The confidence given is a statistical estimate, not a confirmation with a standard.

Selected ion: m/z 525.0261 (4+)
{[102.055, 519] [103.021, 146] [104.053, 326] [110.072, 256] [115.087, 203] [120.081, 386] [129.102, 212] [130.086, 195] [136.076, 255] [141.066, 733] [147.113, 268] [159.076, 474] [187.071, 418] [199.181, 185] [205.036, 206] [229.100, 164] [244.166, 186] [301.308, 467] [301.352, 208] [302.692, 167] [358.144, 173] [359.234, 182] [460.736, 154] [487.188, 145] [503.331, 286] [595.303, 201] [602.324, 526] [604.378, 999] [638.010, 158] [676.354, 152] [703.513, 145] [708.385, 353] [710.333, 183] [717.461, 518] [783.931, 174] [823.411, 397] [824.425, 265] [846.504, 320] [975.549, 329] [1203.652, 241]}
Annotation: imm. E 102.055, imm. M 104.053, imm. H 110.072, y1-18 129.102, y1-17 130.086, y1 147.113, a2 159.076, b2 187.071, PM internal 229.100, y5^2+ 302.692, PME internal 358.144, y6^2+ 359.234, PMEE internal 487.188, y4 503.331, y10^2+ 602.324, y5 604.378, y6 717.461, y13^2+ 783.931, y7 846.504, y8 975.549
Interpretation: ADMNVHLLPMEELTSRLK - 0.99
Modifications: none
Elemental formula: C90H153N25O28S2
Monoisotopic mass: 2096.0758 Da
Backbone bonds with an ion: 9 of 17
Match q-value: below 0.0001
Organism: Mus musculus
Observed mass: 2096.075 Da
Order taken from the database: A1-D2, M3-V5, H6-L8, P9-M10, S15-L17

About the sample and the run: Organism: Mus musculus. Experimental condition: strain: C57BL/10J; extract: SDS lysate, MED FASP LysC and trypsin digest. The enzyme used for digestion was trypsin. How were the spectra acquired? On Q Exactive HF, using HCD.